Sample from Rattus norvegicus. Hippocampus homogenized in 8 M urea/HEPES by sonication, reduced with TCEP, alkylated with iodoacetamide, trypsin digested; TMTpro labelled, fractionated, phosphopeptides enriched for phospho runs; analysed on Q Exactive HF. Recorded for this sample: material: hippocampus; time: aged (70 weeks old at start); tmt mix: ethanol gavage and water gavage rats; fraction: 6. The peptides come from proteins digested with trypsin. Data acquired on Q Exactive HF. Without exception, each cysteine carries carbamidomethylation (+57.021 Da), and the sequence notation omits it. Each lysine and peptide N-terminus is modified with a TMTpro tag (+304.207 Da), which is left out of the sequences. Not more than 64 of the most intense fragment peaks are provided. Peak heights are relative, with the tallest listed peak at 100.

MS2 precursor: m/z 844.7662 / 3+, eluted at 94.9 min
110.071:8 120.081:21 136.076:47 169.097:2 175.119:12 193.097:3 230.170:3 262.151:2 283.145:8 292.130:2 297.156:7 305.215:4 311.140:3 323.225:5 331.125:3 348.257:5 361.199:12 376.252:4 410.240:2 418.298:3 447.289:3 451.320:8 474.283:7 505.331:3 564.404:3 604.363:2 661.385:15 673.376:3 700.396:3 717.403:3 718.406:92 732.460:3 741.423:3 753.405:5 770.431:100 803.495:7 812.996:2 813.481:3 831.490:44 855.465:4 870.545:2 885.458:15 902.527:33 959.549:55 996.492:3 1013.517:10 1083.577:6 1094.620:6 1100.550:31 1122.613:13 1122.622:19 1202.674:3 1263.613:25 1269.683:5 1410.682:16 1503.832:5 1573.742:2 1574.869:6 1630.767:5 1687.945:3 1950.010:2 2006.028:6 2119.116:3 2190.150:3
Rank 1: AADVGLAGYFYSQDPAQIWR (confident)
PTMs: only the fixed ones | Elemental formula: C111[13C]7H171N27[15N]2O33 | Matched intensity: 85% | Bonds covered: 17 of 19 | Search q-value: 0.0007 | From protein: Succinate-semialdehyde dehydrogenase, mitochondrial (Aldh5a1, P51650) | Neutral mass: 2531.277 Da | Specificity: one end was not made by the enzyme
Labelled peaks:
110.071 8 ?
120.081 21 Imm-F
136.076 47 Imm-Y
169.097 2 int PA
175.119 12 y1+
193.097 3 ?
230.170 3 ?
262.151 2 ?
283.145 8 int YF-CO
292.130 2 int AGY
297.156 7 int PAQ
305.215 4 tag ion
311.140 3 int YF
323.225 5 ?
331.125 3 int SQD
348.257 5 a1+
361.199 12 y2+
376.252 4 b1+
410.240 2 int PAQI
418.298 3 ?
447.289 3 b2+
451.320 8 ?
474.283 7 y3+
505.331 3 ?
564.404 3 ?
604.363 2 ?
661.385 15 b4+
673.376 3 y5+
700.396 3 b5-H2O+
717.403 3 ?
718.406 92 b5+
732.460 3 ?
741.423 3 ?
753.405 5 y6-NH3+
770.431 100 y6+
803.495 7 a6+
812.996 2 ?
813.481 3 b6-H2O+
831.490 44 b6+
855.465 4 ?
870.545 2 ?
885.458 15 y7+
902.527 33 b7+
959.549 55 b8+
996.492 3 y8-NH3+
1013.517 10 y8+
1083.577 6 ?
1094.620 6 a9+
1100.550 31 y9+
1122.613 13 b9+
1122.622 19 ?
1202.674 3 ?
1263.613 25 y10+
1269.683 5 b10+
1410.682 16 y11+
1503.832 5 ?
1573.742 2 y12+
1574.869 6 ?
1630.767 5 y13+
1687.945 3 ?
1950.010 2 ?
2006.028 6 ?
2119.116 3 ?
2190.150 3 ?